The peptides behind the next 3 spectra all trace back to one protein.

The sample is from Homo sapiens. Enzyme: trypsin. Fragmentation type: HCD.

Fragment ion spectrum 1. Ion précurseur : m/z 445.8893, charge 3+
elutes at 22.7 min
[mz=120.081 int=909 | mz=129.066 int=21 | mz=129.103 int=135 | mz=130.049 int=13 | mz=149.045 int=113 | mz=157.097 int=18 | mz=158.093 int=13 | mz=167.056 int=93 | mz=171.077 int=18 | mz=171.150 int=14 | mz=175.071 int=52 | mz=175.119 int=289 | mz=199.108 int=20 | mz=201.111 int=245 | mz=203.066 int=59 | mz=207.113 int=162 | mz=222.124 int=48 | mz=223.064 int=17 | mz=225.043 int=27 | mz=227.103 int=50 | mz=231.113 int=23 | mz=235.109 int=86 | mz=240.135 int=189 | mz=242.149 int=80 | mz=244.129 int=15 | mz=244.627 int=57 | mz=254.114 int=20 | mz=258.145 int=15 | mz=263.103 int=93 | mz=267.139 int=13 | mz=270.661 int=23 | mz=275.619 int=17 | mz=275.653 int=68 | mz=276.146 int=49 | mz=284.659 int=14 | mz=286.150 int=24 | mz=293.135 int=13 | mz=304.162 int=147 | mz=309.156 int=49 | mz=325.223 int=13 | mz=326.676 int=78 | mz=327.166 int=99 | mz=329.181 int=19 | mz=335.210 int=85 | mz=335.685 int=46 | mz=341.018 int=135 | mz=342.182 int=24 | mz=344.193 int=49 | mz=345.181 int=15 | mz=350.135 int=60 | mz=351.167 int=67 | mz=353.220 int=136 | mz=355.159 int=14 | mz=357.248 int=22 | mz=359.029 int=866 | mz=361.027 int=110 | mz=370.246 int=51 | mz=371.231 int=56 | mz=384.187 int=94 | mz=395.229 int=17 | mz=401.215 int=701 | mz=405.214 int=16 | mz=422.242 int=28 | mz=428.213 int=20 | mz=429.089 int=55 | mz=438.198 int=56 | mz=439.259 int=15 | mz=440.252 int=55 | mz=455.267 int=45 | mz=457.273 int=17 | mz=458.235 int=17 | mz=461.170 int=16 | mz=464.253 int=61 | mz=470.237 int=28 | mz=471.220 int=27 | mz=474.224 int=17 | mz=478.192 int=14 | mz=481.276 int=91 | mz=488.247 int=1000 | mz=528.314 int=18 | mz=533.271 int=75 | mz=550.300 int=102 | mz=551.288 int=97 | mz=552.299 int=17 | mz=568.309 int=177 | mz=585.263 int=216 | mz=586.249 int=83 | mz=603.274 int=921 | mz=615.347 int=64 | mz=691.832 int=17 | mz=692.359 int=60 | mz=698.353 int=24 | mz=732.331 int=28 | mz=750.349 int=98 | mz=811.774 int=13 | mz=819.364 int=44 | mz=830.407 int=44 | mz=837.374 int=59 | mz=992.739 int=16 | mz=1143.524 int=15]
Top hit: EKLQSFDSPER
Confidence: 99%
Interpreted peaks: 120.081 = imm F, 158.093 = y1-NH3, 175.071 = internal-DS-CO, 175.119 = y1, 199.108 = internal-PE-CO, 201.111 = y3(2+), 203.066 = internal-DS, 207.113 = internal-SF-CO, 227.103 = internal-PE, 235.109 = internal-SF, 240.135 = b2-H2O, 242.149 = internal-LQ, 244.627 = y4(2+), 258.145 = b2, 263.103 = internal-FD, 284.659 = b5-H2O(2+), 286.150 = y2-H2O, 293.135 = y5-H2O(2+), 304.162 = y2, 329.181 = internal-LQS, 350.135 = internal-SFD, 353.220 = b3-H2O, 370.246 = internal-KLQ, 371.231 = b3, 384.187 = y3-NH3, 401.215 = y3, 470.237 = y4-H2O, 471.220 = y4-NH3, 478.192 = internal-QSFD, 481.276 = b4-H2O, 488.247 = y4, 568.309 = b5-H2O, 585.263 = y5-H2O, 586.249 = y5-NH3, 603.274 = y5, 732.331 = y6-H2O, 750.349 = y6, 819.364 = y7-H2O, 830.407 = b7-H2O, 837.374 = y7, 1143.524 = b10-H2O

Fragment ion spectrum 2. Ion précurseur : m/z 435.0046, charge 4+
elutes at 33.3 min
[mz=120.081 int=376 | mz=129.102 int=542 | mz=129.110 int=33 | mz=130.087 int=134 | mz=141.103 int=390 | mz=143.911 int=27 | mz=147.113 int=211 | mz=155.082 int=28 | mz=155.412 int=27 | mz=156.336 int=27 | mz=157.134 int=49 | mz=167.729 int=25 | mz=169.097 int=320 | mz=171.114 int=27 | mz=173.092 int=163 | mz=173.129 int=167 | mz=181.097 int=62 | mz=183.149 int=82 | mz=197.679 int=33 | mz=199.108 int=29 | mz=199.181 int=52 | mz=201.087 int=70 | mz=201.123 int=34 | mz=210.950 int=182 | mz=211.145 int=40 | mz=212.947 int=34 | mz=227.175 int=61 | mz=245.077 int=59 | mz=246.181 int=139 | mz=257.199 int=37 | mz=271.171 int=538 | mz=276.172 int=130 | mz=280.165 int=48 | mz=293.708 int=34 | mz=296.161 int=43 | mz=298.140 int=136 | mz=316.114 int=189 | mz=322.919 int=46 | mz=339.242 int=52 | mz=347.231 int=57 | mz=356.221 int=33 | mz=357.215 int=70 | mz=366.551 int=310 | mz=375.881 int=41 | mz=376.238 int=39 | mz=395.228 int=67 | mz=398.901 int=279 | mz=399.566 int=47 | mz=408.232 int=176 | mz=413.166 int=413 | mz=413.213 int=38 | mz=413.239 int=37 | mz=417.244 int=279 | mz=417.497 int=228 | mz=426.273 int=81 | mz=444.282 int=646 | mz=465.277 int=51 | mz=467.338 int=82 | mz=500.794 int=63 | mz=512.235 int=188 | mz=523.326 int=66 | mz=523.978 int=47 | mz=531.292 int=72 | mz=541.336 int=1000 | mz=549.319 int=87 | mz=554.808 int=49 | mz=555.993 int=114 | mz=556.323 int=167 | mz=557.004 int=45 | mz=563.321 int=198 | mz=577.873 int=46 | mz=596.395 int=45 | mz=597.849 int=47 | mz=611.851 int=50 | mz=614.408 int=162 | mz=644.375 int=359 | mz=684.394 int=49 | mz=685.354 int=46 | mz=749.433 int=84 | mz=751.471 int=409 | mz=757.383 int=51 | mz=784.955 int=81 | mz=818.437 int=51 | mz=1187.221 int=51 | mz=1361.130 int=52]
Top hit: APAEDVFKKPLPPTVK
Confidence: 99%
Interpreted peaks: 120.081 = imm F, 129.102 = y1-H2O, 130.087 = y1-NH3, 141.103 = a2, 147.113 = y1, 169.097 = b2, 171.114 = internal-PT-CO, 173.092 = internal-AE-CO, 173.129 = internal-TV-CO, 181.097 = internal-PT-H2O, 183.149 = internal-PL-CO, 199.108 = internal-PT, 201.087 = internal-AE, 201.123 = internal-TV, 211.145 = internal-PL, 245.077 = internal-ED, 246.181 = y2, 257.199 = internal-KK, 271.171 = y5(2+), 276.172 = internal-FK, 296.161 = internal-PPT, 298.140 = internal-PAE, 316.114 = internal-AED, 339.242 = internal-KPL, 347.231 = y3, 376.238 = y7(2+), 395.228 = internal-PPTV, 399.566 = b11(3+), 413.166 = internal-PAED, 417.244 = y15(4+), 417.497 = y15(4+) iso1, 426.273 = y4-H2O, 444.282 = y4, 467.338 = internal-KKPL, 512.235 = internal-PAEDV, 523.326 = y5-H2O, 541.336 = y5, 555.993 = y15(3+), 556.323 = y15(3+) iso1, 577.873 = y10(2+), 749.433 = y13(2+), 751.471 = y7, 784.955 = y14(2+)

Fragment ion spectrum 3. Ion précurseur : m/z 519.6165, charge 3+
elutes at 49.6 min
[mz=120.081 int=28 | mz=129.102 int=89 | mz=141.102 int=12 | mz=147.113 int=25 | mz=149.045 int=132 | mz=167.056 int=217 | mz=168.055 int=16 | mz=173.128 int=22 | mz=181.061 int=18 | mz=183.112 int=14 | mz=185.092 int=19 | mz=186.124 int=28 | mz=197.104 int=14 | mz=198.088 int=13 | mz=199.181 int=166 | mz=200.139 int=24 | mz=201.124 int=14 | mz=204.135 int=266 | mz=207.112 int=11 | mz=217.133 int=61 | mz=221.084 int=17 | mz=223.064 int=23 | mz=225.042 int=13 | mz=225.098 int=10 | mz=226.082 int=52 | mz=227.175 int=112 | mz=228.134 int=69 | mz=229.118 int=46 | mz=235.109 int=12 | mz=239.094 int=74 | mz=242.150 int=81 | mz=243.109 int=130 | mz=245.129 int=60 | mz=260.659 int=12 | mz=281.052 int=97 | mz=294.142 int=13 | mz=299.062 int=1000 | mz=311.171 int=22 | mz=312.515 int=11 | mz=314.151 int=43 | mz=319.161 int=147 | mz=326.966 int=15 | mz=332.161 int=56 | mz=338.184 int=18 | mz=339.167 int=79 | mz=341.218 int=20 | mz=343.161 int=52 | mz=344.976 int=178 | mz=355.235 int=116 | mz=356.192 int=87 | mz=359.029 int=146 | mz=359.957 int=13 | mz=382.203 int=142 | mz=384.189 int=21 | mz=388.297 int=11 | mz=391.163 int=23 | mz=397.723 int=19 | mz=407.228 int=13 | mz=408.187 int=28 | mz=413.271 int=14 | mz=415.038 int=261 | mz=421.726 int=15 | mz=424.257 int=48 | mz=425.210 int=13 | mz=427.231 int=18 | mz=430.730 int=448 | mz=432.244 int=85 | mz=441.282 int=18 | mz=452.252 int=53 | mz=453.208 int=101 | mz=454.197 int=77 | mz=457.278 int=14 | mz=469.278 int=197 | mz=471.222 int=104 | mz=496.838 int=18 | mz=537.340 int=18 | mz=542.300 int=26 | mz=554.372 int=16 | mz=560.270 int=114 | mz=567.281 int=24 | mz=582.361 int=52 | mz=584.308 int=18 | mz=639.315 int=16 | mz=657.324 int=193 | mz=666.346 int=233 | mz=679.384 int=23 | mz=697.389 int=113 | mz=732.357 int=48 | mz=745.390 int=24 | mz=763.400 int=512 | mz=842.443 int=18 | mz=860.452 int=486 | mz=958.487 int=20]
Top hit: ILQNLDPPFSIDGK
Confidence: 99%
Interpreted peaks: 120.081 = imm F, 129.102 = y1-H2O, 147.113 = y1, 173.128 = internal-SI-CO, 183.112 = internal-SI-H2O, 186.124 = y2-H2O, 199.181 = a2, 200.139 = internal-NL-CO, 201.124 = internal-SI, 204.135 = y2, 207.112 = internal-FS-CO, 217.133 = internal-PF-CO, 227.175 = b2, 228.134 = internal-NL, 229.118 = internal-LD, 235.109 = internal-FS, 242.150 = internal-LQ, 243.109 = internal-QN, 245.129 = internal-PF, 314.151 = internal-PFS-H2O, 319.161 = y3, 332.161 = internal-PFS, 343.161 = internal-NLD, 355.235 = b3, 356.192 = internal-LQN, 382.203 = y7(2+), 421.726 = y8-H2O(2+), 430.730 = y8(2+), 432.244 = y4, 441.282 = a4, 452.252 = b4-NH3, 469.278 = b4, 471.222 = internal-QNLD, 542.300 = internal-PPFSI, 560.270 = internal-PFSID, 582.361 = b5, 657.324 = y12-NH3(2+), 666.346 = y6, 679.384 = b6-H2O, 697.389 = b6, 745.390 = y7-H2O, 763.400 = y7, 842.443 = y8-H2O, 860.452 = y8

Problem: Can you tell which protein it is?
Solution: RNA-binding protein 6 (RBM6, P78332).

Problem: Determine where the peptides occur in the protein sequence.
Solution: ILQNLDPPFSIDGK (718-731), APAEDVFKKPLPPTVK (872-887), EKLQSFDSPER (1018-1028).

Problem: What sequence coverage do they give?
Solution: Covered: 41 of 1123 residues = 4%.